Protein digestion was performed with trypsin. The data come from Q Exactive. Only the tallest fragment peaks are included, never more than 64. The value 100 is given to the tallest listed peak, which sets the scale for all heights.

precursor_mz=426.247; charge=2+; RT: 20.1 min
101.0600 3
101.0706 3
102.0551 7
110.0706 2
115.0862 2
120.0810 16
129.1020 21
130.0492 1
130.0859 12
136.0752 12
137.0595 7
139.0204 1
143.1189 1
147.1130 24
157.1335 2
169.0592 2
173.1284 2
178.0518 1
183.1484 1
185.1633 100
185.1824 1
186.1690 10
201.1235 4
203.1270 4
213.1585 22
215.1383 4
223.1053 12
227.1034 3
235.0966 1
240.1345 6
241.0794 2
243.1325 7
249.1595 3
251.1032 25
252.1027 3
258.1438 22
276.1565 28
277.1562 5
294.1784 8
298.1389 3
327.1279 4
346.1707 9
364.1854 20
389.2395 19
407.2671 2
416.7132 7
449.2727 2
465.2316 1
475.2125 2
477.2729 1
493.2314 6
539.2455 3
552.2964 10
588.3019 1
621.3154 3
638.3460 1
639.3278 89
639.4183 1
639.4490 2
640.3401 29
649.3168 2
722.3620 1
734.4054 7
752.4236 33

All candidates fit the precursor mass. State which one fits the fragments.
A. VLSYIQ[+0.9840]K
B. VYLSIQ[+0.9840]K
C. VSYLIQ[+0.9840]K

The answer is A. Matched b and y ions: 7 for A, 4 for B and 4 for C.

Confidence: 99%
Matched peaks:
y1-H2O	129.1020
y1-NH3	130.0859
Imm-Y	136.0752
y1	147.1130
LS-CO internal	173.1284
a2	185.1633
a2 13C	186.1690
LS internal	201.1235
b2	213.1585
IQ[+0.9840]-CO internal	215.1383
IQ[+0.9840] internal	243.1325
YI-CO internal	249.1595
SY internal	251.1032
y2-H2O	258.1438
y2	276.1565
YI internal	277.1562
LSY internal	364.1854
y3	389.2395
LSYI internal	477.2729
SYIQ[+0.9840] internal	493.2314
y4	552.2964
y5-H2O	621.3154
y5	639.3278
y6-H2O	734.4054
y6	752.4236